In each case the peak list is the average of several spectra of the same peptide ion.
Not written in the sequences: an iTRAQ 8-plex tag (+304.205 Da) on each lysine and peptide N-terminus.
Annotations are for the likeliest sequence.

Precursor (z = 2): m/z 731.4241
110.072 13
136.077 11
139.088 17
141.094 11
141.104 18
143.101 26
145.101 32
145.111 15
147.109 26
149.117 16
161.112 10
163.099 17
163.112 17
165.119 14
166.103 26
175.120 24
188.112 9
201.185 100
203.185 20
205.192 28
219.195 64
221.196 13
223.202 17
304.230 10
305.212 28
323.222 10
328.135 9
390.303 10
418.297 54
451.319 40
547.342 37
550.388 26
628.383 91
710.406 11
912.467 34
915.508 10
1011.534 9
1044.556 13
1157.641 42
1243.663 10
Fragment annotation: 451.319 y_1; 550.388 y_2; 915.508 y_5; 1044.556 y_6; 418.297 b_1; 547.342 b_2; 710.406 b_3; 912.467 b_5; 1011.534 b_6; 390.303 a_1; 136.077 Y immonium; 305.212 tag ion
Candidate peptides:
1. LEYSDVK (99%)
Mods: only the fixed ones; Molecular formula: C52[13C]14H108N14[15N]2O20; Theoretical neutral mass: 1460.8336 Da; Share of listed intensity explained: 29%; Species: Escherichia coli

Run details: Taxonomy: Escherichia coli. Fragmentation type: HCD.